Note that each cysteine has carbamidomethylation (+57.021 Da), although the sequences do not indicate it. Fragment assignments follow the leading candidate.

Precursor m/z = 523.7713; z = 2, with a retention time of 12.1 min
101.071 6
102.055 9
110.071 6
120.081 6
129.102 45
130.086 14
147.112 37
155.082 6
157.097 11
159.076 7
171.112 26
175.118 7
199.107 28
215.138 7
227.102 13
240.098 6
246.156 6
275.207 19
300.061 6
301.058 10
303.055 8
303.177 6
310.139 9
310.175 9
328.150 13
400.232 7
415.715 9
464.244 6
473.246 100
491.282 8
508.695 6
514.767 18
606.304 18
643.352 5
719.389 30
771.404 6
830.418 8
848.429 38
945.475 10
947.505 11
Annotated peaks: 147.112 y1 +K, 275.207 y2 +K, 491.282 y4 +SE, 606.304 y5 +D, 719.389 y6 +L, 848.429 y7 +E, 945.475 y8 +P, 473.246 y8^2+, 199.107 b2 +TP, 328.150 b3 +E, 129.102 y1-H2O, 130.086 y1-NH3, 830.418 y7-H2O, 415.715 y7-H2O^2+, 464.244 y8-H2O^2+, 310.139 b3-H2O, 171.112 a2, 514.767 prec-H2O^2+, 227.102 internal PE, 102.055 imm(E)
First choice: TPELDSEKK
Probability correct: 99%
Modifications: none | Elemental formula: C44H75N11O18 | Calculated mass: 1045.5292 Da | Bond coverage: 7 of 8 | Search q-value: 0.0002 | From protein: UVR domain-containing protein (AXG93_1040s1440, A0A176VF56) | Protein positions: 851-859 | Measured neutral mass: 1045.528 Da | Order not shown by the fragments: S6-E7

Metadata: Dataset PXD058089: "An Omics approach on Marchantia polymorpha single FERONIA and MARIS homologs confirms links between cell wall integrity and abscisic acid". The sample was sourced from Marchantia polymorpha. The sample: run type: fraction series; material: thallus with rhizoids; pooled conditions: Tak-1, Tak-2, Mpfer-1, Mpmri-1; extract: strong cation exchange fractionation; fraction: SCX fraction 5. Proteins were subjected to digestion with trypsin. Fragment spectra were generated by HCD and measured on Q Exactive Plus.